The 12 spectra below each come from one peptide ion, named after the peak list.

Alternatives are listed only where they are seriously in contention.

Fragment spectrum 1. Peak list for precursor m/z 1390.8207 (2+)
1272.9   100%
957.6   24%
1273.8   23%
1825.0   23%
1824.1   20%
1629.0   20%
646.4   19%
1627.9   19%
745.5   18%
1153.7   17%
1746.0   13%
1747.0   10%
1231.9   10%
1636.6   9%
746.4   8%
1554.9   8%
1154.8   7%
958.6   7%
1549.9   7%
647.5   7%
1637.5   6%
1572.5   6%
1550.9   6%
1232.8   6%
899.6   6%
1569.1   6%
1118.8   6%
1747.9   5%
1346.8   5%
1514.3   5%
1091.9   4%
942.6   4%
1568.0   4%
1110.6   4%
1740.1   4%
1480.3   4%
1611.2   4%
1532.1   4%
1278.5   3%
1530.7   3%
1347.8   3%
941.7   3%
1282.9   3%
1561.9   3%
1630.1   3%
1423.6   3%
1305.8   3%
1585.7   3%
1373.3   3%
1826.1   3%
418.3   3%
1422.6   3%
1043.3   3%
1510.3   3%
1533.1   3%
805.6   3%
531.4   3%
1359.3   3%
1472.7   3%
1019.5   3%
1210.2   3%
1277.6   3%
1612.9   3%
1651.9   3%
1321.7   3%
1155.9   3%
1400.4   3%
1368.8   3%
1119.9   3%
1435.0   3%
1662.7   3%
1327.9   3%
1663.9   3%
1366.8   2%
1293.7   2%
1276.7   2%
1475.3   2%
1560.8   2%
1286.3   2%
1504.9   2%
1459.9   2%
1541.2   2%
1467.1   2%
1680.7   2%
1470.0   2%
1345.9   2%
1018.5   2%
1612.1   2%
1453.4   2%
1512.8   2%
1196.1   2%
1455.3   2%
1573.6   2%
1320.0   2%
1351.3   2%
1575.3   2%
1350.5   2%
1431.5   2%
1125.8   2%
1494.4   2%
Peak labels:
805.6 → y4
1118.8 → y7 +GQQ
1231.9 → y8 +L
1346.8 → y9 +D
1459.9 → y10 +L
1627.9 → y12 +PA
1824.1 → y14 +PV
418.3 → b1 +(+304.21)-L
531.4 → b2 +I
646.4 → b3 +D
745.5 → b4 +V
957.6 → b6 +PD
1153.7 → b8 +PV
1321.7 → b10 +PA
1435.0 → b11 +L
1549.9 → b12 +D
647.5 → b3 M+1
746.4 → b4 M+1
958.6 → b6 M+1
1119.9 → y7 M+1
1154.8 → b8 M+1
1347.8 → y9 M+1
1550.9 → b12 M+1
1629.0 → y12 M+1
1825.0 → y14 M+1
Peptide candidates:
#1 (+304.21)-LIDVPDPVPALDLGQQLQLK(+304.21) (99%)

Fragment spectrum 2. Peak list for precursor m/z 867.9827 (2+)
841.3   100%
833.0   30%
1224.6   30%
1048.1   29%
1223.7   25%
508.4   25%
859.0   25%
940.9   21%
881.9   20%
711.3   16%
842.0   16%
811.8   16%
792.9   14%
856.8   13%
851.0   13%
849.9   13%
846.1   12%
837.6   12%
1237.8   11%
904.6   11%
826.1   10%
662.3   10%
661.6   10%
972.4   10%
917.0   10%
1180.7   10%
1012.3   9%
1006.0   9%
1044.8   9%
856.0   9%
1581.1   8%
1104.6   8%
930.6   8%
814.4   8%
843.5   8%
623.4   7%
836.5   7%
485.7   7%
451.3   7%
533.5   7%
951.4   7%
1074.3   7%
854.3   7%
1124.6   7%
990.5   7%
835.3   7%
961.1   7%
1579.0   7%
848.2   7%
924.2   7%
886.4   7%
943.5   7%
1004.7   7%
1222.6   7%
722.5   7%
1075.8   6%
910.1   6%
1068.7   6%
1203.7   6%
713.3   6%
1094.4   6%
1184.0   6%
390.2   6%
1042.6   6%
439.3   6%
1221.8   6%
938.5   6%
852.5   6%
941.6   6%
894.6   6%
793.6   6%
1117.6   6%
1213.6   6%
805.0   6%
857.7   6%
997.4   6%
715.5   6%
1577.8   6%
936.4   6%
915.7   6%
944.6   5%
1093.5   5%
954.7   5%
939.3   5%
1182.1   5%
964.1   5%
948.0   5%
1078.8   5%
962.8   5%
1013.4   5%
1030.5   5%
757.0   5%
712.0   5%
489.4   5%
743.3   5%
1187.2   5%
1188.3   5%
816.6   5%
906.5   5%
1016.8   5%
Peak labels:
451.3 → y1 +K(+304.21)
943.5 → y5
1203.7 → y7 +EM
661.6 → b3 +(+304.21)-LNE
1042.6 → b6 +MSY
390.2 → a1
859.0 → prec-H2O 2+
Peptide candidates:
#1 (+304.21)-LNEMSYELK(+304.21) (90%)

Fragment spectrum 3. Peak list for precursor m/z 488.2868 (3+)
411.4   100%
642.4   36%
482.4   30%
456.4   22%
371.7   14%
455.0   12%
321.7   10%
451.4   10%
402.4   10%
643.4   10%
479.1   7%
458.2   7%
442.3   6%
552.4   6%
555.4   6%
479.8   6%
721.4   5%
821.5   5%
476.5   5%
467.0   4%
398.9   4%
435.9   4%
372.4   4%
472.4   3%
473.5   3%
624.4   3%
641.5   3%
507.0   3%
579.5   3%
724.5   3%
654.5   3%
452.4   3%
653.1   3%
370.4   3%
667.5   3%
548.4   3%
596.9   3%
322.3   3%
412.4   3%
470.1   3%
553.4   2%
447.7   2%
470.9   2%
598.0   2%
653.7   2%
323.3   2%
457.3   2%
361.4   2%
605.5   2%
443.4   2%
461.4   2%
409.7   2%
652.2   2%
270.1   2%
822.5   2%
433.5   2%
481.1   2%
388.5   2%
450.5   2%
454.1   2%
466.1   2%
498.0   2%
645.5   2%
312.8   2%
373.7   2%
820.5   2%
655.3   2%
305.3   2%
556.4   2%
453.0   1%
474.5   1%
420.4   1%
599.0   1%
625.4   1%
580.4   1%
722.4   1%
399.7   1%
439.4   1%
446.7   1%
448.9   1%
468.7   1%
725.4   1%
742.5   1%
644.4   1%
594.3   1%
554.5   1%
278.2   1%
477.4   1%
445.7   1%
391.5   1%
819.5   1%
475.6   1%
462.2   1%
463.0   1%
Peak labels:
451.4 → y1 +K(+304.21)
552.4 → y2 +T
667.5 → y3 +D
724.5 → y4 +G
821.5 → y5 +P
411.4 → y5 2+
455.0 → y6 2+ +S
442.3 → b1 +(+304.21)-H
555.4 → b2 +I
642.4 → b3 +S
321.7 → b3 2+
456.4 → b6 2+ +PGD
402.4 → y5-H2O 2+
624.4 → b3-H2O
482.4 → prec-H2O 3+
443.4 → b1 M+1
452.4 → y1 M+1
553.4 → y2 M+1
556.4 → b2 M+1
625.4 → b3-H2O M+1
643.4 → b3 M+1
725.4 → y4 M+1
822.5 → y5 M+1
Peptide candidates:
#1 (+304.21)-HISPGDTK(+304.21) (99%)

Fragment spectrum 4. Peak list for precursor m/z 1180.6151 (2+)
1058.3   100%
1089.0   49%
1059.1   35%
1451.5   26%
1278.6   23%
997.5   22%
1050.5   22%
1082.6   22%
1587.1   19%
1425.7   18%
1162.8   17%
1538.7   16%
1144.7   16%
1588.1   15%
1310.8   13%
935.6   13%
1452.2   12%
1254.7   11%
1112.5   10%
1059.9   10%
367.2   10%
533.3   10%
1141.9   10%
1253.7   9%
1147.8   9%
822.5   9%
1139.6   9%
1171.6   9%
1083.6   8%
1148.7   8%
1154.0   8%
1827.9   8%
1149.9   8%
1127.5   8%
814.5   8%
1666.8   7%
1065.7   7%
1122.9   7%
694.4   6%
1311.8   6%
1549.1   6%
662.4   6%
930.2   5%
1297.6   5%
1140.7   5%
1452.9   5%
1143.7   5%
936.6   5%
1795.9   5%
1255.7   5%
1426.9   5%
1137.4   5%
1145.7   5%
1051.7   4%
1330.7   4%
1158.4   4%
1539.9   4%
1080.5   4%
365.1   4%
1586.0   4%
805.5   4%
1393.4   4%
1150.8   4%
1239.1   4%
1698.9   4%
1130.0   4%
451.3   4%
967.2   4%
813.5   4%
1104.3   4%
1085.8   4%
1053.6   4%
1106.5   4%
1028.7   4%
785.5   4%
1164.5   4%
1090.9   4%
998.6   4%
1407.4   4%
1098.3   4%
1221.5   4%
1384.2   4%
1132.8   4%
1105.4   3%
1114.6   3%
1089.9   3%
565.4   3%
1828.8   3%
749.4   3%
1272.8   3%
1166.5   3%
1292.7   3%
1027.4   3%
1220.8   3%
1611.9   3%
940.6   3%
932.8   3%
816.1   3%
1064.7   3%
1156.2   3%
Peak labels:
451.3 → y1 +K(+304.21)
565.4 → y2 +N
694.4 → y3 +E
822.5 → y4 +Q
1082.6 → y6 +FL
1310.8 → y8 +EV
1425.7 → y9 +D
1611.9 → y11 +GE
1698.9 → y12 +S
1827.9 → y13 +E
533.3 → b2 +(+304.21)-LD
662.4 → b3 +E
749.4 → b4 +S
1050.5 → b7 +GED
1278.6 → b9 +EV
1538.7 → b11 +FL
1666.8 → b12 +Q
1795.9 → b13 +E
805.5 → y4-NH3
1292.7 → y8-H2O
935.6 → y5 or b6
1171.6 → prec-H2O 2+
1083.6 → y6 M+1
1311.8 → y8 M+1
1426.9 → y9 M+1
1539.9 → b11 M+1
1828.8 → y13 M+1
Peptide candidates:
#1 (+304.21)-LDESGEDEVFLQENK(+304.21) (99%)

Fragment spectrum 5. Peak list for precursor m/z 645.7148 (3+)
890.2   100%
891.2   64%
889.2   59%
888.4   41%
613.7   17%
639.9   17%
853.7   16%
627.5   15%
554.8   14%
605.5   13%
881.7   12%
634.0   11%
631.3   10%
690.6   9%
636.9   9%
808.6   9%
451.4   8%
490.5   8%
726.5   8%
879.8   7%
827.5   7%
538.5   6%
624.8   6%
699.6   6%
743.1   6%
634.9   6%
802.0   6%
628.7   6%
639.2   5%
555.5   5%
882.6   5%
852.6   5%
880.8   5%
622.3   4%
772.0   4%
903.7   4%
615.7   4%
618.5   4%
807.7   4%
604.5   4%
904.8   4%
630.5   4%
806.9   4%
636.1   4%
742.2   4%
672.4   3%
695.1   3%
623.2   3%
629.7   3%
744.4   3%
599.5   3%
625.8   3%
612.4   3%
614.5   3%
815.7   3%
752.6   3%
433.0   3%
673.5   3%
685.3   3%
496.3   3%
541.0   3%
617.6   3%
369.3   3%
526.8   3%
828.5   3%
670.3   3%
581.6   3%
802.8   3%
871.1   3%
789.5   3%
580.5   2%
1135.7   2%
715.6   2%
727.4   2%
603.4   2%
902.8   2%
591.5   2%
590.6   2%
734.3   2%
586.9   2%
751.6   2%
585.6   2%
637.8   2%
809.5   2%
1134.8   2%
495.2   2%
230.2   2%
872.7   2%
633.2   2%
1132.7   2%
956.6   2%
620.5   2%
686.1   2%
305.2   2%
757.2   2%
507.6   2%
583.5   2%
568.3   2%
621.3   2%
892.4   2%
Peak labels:
451.4 → y1 +K(+304.21)
538.5 → y2 +S
726.5 → y4 +ST
827.5 → y5 +T
956.6 → y6 +E
554.8 → b4 2+
605.5 → b5 2+ +T
690.6 → b7-H2O 2+
727.4 → y4 M+1
828.5 → y5 M+1
Peptide candidates:
#1 (+304.21)-K(+304.21)QNETSTSK(+304.21) (90%)

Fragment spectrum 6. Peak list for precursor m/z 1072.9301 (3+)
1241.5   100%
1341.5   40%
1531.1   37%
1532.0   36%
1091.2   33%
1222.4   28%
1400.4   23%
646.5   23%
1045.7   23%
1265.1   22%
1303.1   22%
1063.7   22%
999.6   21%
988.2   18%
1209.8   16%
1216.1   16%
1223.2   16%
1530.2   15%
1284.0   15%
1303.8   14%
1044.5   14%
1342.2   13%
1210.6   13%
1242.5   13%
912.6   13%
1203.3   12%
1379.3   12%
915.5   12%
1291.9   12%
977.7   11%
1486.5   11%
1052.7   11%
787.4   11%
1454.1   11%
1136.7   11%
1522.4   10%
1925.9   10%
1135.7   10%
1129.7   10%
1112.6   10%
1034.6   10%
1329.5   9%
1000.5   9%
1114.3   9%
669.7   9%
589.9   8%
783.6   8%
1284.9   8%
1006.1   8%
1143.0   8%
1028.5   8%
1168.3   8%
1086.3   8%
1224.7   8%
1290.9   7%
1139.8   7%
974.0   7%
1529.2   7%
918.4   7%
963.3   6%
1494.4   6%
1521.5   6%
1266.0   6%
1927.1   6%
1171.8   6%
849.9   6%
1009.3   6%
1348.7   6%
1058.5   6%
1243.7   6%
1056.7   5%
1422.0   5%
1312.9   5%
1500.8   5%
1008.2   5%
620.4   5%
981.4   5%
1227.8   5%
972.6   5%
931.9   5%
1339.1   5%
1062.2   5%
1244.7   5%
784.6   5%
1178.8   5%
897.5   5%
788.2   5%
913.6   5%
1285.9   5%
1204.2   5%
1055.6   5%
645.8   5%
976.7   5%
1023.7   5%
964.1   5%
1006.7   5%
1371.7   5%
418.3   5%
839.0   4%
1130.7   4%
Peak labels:
787.4 → y7
915.5 → y8 +Q
1028.5 → y9 +L
1129.7 → y10 +T
1371.7 → y12 +EI
1500.8 → y13 +E
1925.9 → y17
1329.5 → y21 2+
1400.4 → y23 2+ +AA
418.3 → b1 +(+304.21)-I
1178.8 → b6
589.9 → b6 2+
1291.9 → b7 +I
646.5 → b7 2+
988.2 → b13 2+
1044.5 → b14 2+ +I
1216.1 → b17 2+ +TLQ
1312.9 → b19 2+ +GH
1422.0 → b21 2+ +AF
1486.5 → b22 2+ +E
897.5 → y8-H2O
1112.6 → y10-NH3
1224.7 → y11-H2O
1303.8 → b19-H2O 2+
788.2 → y7 M+1
1130.7 → y10 M+1
1927.1 → y17 M+1
Peptide candidates:
#1 (+304.21)-IAAGEK(+304.21)IPLSQEEITLQGHAFEAR (99%)

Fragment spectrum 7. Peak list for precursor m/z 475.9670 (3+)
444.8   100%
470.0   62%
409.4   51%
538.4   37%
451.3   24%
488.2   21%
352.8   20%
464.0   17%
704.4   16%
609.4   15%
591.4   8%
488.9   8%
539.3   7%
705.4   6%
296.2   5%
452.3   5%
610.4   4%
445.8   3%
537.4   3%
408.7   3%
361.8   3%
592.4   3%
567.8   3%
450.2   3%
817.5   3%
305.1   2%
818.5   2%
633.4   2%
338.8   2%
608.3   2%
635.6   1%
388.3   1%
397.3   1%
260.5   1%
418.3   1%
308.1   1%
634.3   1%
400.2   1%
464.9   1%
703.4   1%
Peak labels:
451.3 → y1 +K(+304.21)
538.4 → y2 +S
609.4 → y3 +A
361.8 → y4 2+ +L
633.4 → b3 +(+304.21)-ISQ
704.4 → b4 +A
817.5 → b5 +L
409.4 → b5 2+
444.8 → b6 2+ +A
488.2 → b7 2+ +S
591.4 → y3-H2O
352.8 → b4 2+ or y4-H2O 2+
470.0 → prec-H2O 3+
539.3 → y2 M+1
610.4 → y3 M+1
Peptide candidates:
#1 (+304.21)-ISQALASK(+304.21) (99%)

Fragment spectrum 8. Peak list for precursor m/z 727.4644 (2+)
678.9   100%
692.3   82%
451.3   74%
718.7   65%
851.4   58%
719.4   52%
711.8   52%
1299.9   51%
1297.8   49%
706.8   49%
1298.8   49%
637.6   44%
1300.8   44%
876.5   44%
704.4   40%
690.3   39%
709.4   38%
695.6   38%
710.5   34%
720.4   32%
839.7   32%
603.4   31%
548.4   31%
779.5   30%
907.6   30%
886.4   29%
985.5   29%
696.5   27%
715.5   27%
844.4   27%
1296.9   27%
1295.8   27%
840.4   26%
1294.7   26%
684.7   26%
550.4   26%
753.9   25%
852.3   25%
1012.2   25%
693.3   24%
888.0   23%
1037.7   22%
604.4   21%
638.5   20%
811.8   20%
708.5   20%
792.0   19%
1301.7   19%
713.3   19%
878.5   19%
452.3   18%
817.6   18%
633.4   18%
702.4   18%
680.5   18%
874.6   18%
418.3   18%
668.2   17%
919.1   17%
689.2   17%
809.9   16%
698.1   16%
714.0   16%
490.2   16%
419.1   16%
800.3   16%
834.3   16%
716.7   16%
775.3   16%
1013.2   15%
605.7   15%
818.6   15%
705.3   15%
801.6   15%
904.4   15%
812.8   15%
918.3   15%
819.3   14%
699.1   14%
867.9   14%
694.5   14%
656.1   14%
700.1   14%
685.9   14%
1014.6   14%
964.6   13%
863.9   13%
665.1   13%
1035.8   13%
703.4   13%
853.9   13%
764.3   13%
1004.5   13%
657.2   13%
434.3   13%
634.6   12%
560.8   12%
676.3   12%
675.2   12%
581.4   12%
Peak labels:
451.3 → y1 +K(+304.21)
550.4 → y2 +V
637.6 → y3 +S
851.4 → y5 +TL
964.6 → y6 +I
1035.8 → y7 +A
490.2 → b2 +(+304.21)-NA
603.4 → b3 +I
704.4 → b4 +T
817.6 → b5 +L
434.3 → y1-NH3
718.7 → prec-H2O 2+
452.3 → y1 M+1
638.5 → y3 M+1
705.3 → b4 M+1
852.3 → y5 M+1
Peptide candidates:
#1 (+304.21)-NAITLSVK(+304.21) (99%)

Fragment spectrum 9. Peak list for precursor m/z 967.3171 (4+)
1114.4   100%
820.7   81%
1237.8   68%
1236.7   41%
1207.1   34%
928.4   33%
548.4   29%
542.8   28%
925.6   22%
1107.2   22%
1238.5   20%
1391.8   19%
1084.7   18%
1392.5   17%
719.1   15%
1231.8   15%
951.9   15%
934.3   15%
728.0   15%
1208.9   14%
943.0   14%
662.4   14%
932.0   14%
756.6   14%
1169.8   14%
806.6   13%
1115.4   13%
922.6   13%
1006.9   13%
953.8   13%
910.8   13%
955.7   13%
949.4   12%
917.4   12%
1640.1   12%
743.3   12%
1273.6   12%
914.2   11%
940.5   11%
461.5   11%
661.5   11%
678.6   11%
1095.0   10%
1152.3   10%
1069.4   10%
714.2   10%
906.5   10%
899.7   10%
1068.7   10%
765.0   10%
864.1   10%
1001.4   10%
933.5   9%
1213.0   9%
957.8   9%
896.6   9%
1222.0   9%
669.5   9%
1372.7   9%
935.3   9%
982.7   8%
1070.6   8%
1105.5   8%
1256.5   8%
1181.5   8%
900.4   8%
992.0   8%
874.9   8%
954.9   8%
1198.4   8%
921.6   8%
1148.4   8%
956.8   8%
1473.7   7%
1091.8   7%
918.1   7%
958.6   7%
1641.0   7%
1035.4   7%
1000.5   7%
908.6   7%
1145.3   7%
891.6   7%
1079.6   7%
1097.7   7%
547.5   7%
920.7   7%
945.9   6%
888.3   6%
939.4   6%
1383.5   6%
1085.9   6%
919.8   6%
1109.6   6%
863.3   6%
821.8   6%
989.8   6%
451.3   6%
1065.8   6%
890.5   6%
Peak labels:
451.3 → y1 +K(+304.21)
548.4 → y2 +P
662.4 → y3 +N
1095.0 → y4 +K(+304.21)
661.5 → y6 2+ +IN
864.1 → y9 2+ +YLE
899.7 → y10 2+ +A
992.0 → y12 2+ +QG
1065.8 → y13 2+ +F
1114.4 → y14 2+ +P
743.3 → y14 3+
1207.1 → y16 2+ +GQ
1256.5 → y17 2+ +V
1391.8 → y20 2+ +PSS
921.6 → b3 +(+304.21)-K(+304.21)AL
461.5 → b3 2+
1084.7 → b4 +Y
542.8 → b4 2+
678.6 → b7 2+ +PSS
728.0 → b8 2+ +V
756.6 → b9 2+ +G
1640.1 → b10 +Q
820.7 → b10 2+
943.0 → b12 2+ +PF
1006.9 → b13 2+ +Q
1035.4 → b14 2+ +G
1152.3 → b16 2+ +AY
1273.6 → b18 2+ +LE
1107.2 → b22 3+
928.4 → y20 3+ or y11 2+
1208.9 → y5 or b17 2+
1085.9 → b4 M+1
1641.0 → b10 M+1
Peptide candidates:
#1 (+304.21)-K(+304.21)ALYPSSVGQPFQGAYLEINK(+304.21)NPK(+304.21) (99%)

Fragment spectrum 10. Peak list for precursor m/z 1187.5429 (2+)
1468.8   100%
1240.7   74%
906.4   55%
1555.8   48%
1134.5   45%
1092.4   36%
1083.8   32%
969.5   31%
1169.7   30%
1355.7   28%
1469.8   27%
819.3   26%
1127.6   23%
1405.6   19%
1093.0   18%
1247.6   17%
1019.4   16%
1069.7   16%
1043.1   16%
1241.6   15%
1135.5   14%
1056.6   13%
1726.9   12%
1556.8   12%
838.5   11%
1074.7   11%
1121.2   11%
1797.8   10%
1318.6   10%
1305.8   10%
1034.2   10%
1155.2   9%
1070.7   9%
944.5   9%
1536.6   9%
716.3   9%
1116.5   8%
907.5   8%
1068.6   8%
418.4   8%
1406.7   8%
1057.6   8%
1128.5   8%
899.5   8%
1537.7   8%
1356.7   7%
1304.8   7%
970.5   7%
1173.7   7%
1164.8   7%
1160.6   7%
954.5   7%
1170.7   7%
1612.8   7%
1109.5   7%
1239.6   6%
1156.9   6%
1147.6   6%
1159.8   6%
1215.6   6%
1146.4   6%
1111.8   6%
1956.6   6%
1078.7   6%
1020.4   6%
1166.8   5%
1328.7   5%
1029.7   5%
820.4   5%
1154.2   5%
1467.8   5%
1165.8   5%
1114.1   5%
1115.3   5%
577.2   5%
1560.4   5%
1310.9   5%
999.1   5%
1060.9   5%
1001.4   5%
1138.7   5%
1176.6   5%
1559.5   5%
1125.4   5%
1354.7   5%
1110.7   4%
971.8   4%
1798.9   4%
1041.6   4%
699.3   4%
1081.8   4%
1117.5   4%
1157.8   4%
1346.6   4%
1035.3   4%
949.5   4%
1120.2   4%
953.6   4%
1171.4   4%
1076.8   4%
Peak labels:
577.2 → y6
819.3 → y9 +GNA
906.4 → y10 +S
1019.4 → y11 +L
1134.5 → y12 +D
1247.6 → y13 +L
1318.6 → y14 +A
1405.6 → y15 +S
1536.6 → y16 +M
418.4 → b1 +(+304.21)-L
838.5 → b5
969.5 → b6 +M
1056.6 → b7 +S
1127.6 → b8 +A
1240.7 → b9 +L
1355.7 → b10 +D
1468.8 → b11 +L
1555.8 → b12 +S
1612.8 → b13 +G
1726.9 → b14 +N
1797.8 → b15 +A
1001.4 → y11-H2O
1116.5 → y12-H2O
1109.5 → b8-H2O
820.4 → y9 M+1
907.5 → y10 M+1
970.5 → b6 M+1
1020.4 → y11 M+1
1057.6 → b7 M+1
1110.7 → b8-H2O M+1
1128.5 → b8 M+1
1135.5 → y12 M+1
1241.6 → b9 M+1
1356.7 → b10 M+1
1406.7 → y15 M+1
1469.8 → b11 M+1
1556.8 → b12 M+1
1798.9 → b15 M+1
Peptide candidates:
#1 (+304.21)-LSDSMMSALDLSGNADDGVGD (99%)

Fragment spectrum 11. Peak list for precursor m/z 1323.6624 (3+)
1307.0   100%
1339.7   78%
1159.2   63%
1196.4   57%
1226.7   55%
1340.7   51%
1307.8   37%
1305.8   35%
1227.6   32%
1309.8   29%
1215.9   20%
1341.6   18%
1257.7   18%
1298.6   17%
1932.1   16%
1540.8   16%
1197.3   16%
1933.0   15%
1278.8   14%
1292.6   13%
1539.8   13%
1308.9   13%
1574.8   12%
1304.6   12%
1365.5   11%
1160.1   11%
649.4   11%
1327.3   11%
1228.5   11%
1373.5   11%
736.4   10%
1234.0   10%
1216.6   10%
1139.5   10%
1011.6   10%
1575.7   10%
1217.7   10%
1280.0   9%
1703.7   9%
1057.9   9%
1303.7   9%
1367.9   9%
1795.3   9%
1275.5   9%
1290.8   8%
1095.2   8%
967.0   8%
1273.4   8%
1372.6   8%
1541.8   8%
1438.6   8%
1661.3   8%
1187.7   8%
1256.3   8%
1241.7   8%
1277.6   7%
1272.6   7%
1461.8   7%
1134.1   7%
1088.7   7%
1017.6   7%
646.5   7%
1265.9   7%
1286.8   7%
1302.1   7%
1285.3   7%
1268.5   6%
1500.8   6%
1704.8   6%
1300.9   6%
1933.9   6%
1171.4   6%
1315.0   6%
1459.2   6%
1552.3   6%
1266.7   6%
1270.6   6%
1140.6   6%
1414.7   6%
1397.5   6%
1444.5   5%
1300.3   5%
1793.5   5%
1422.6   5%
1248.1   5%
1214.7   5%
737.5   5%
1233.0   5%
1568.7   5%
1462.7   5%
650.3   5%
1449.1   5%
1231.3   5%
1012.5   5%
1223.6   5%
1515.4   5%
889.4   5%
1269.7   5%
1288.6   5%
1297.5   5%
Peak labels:
649.4 → y5
736.4 → y6 +S
1011.6 → y8 +C(+57.02)D
1139.5 → y9 +Q
1226.7 → y10 +S
1339.7 → y11 +L
1438.6 → y12 +V
1539.8 → y13 +T
646.5 → b3 +(+304.21)-IID
1017.6 → b6 +LEE
1088.7 → b7 +A
1461.8 → b10 +EDE
1574.8 → b11 +I
1703.7 → b12 +E
1932.1 → b14 +DI
1159.2 → b17 2+ +QQE
1215.9 → b18 2+ +I
1372.6 → b21 2+ +TVL
1367.9 → y23-H2O 2+
1307.0 → b20-H2O 2+
1304.6 → a9
650.3 → y5 M+1
737.5 → y6 M+1
1012.5 → y8 M+1
1140.6 → y9 M+1
1227.6 → y10 M+1
1340.7 → y11 M+1
1462.7 → b10 M+1
1575.7 → b11 M+1
1704.8 → b12 M+1
1933.0 → b14 M+1
Peptide candidates:
#1 (+304.21)-IIDLEEAEDEIEDIQQEITVLSQC(+57.02)DSPYITR (99%)

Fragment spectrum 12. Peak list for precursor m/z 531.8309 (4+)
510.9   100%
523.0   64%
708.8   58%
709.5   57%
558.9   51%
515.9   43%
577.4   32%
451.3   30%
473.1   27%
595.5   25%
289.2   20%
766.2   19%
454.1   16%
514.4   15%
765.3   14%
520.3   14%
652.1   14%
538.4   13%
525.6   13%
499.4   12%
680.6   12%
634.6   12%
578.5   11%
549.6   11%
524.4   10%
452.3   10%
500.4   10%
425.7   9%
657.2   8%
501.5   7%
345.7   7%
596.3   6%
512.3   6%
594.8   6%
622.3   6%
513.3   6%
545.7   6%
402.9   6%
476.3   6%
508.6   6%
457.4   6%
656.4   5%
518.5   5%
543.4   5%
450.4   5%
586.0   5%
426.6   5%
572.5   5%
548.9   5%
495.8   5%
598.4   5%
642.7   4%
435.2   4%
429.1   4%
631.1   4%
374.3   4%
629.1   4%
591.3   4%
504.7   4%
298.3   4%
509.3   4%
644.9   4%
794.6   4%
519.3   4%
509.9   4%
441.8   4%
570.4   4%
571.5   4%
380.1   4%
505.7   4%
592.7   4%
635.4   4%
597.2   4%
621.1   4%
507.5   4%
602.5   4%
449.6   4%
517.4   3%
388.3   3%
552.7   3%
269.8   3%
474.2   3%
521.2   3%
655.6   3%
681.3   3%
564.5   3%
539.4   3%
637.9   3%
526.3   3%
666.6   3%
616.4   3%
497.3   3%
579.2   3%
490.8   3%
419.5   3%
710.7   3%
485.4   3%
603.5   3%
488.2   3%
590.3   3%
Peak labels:
451.3 → y1 +K(+304.21)
538.4 → y2 +S
595.5 → y3 +G
499.4 → b3 2+ +(+304.21)-LK(+304.21)F
652.1 → b6 2+ +GTF
680.6 → b7 2+ +G
708.8 → b8 2+ +G
520.3 → y2-H2O
765.3 → y5 or b9 2+
452.3 → y1 M+1
521.2 → y2-H2O M+1
539.4 → y2 M+1
596.3 → y3 M+1
Peptide candidates:
#1 (+304.21)-LK(+304.21)FGTFGGLGSK(+304.21) (99%)

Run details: Sample species: Homo sapiens. Proteolysis was carried out with trypsin. Acquisition: CID on Orbitrap Fusion. Low-resolution MS/MS; allow 0.5 m/z on fragment masses.